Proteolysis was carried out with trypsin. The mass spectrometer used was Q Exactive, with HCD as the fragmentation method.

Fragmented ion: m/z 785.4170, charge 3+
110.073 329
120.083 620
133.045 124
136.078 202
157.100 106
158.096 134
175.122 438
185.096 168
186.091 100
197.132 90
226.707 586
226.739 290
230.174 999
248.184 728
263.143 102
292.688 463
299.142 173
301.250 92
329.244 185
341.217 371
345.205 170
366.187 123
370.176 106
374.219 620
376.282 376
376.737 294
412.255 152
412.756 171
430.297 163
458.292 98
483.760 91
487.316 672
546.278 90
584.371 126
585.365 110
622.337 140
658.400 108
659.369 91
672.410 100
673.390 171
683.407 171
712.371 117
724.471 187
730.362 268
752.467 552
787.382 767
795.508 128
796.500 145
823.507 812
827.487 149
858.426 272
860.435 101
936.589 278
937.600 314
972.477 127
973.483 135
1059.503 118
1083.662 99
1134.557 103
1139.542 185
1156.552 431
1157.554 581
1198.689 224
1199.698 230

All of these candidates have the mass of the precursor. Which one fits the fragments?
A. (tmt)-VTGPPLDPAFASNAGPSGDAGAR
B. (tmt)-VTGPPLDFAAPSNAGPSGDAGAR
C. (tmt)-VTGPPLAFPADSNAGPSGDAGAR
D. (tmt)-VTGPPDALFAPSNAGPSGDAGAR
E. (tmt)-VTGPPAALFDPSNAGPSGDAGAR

E fits best. Count of matched b and y ions: 12 for A, 14 for B, 12 for C, 14 for D and 18 for E.

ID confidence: confident
Annotated peaks:
120.083 imm F
157.100 internal PS-CO
158.096 y1-NH3
175.122 y1
185.096 internal PS
186.091 internal NA
230.174 tag ion
299.142 internal PSN
301.250 a1
329.244 b1
370.176 internal PSNA
374.219 y4
430.297 b2
487.316 b3
546.278 y6
584.371 b4
724.471 a6
730.362 y8
752.467 b6
787.382 y9
795.508 a7
823.507 b7
858.426 y10
936.589 b8
937.600 b8+i
972.477 y11
973.483 y11+i
1059.503 y12
1083.662 b9
1139.542 y13-NH3
1156.552 y13
1157.554 y13+i
1198.689 b10
1199.698 b10+i